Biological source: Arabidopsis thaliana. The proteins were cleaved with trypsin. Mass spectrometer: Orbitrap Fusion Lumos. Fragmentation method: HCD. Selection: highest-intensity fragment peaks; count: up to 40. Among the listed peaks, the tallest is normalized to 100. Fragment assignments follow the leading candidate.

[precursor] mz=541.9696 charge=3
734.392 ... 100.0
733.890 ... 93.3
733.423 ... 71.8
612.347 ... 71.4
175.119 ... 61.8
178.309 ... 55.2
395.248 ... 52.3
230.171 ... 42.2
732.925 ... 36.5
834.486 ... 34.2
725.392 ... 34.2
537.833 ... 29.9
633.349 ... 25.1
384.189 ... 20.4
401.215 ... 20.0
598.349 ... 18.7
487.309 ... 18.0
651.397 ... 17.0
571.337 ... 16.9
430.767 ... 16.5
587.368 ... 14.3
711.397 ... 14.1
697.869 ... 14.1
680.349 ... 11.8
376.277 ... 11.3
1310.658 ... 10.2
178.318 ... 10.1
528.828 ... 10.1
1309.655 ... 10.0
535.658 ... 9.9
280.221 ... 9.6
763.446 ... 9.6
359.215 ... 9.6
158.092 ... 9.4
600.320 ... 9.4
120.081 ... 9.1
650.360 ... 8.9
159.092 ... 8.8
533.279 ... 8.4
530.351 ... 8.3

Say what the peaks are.
175.119: y(1) +R | 401.215: y(3) +PE | 633.349: y(8)^2 | 359.215: b(1) +[TMT6plex]-E | 533.279: b(3) +SS | 680.349: b(4) +F | 612.347: b(6)^2 +WK[TMT6plex] | 725.392: b(8)^2 +PE | 158.092: y(1)-NH3 | 384.189: y(3)-NH3 | 120.081: Imm-F | 159.092: Imm-W | 230.171: tag ion

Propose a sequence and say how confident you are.
[TMT6plex]-ESSFWK[TMT6plex]PER
Assignment confidence: 0.98

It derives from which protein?
Inositol polyphosphate multikinase alpha (IPK2a, Q9LY23), residues 144 to 152 (other genes whose proteins hold it: 2).

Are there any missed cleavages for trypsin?
Zero missed sites.

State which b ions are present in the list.
b1, b3, b4, b6 and b8.

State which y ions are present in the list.
y1, y3 and y8.